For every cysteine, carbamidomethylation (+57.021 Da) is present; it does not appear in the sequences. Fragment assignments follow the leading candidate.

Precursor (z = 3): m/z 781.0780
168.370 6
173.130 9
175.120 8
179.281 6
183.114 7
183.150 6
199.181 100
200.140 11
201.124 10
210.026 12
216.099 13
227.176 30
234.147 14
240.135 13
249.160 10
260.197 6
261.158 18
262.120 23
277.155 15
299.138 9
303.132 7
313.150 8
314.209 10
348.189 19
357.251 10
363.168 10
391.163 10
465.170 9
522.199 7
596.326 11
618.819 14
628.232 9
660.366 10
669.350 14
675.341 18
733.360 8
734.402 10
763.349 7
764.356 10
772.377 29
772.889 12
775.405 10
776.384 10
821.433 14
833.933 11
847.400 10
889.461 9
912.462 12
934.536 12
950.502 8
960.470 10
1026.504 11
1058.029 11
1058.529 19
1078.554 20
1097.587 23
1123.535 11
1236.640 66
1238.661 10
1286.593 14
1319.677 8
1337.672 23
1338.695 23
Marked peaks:
- 261.158: y2 +NK
- 348.189: y3 +S
- 660.366: y6 +QAL
- 775.405: y7 +D
- 912.462: y8 +H
- 1026.504: y9 +N
- 1236.640: y11 +PI
- 618.819: y11²⁺
- 1337.672: y12 +T
- 669.350: y12²⁺
- 1058.029: y19²⁺
- 227.176: b2 +LI
- 314.209: b3 +S
- 1319.677: y12-H2O
- 199.181: a2
- 303.132: internal STN
- 363.168: internal TNF
- 1058.529: y19²⁺ isotope
Proposed sequence: LISTNFNTLTPINHDQALSNK
Probability correct: 99%
Calculated mass: 2340.2074 Da
Error: +2.0 ppm
Share of listed intensity explained: 43%

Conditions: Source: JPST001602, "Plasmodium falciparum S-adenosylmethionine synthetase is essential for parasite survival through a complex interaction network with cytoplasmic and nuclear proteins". The sample: organism: Plasmodium falciparum; strain: NF54; extract: streptavidin pull-down of biotinylated proteins; method: nanoLC-MS/MS Orbitrap Exploris 480 DDA positive mode. Enzymatic digestion was performed using trypsin. Fragmentation type: HCD.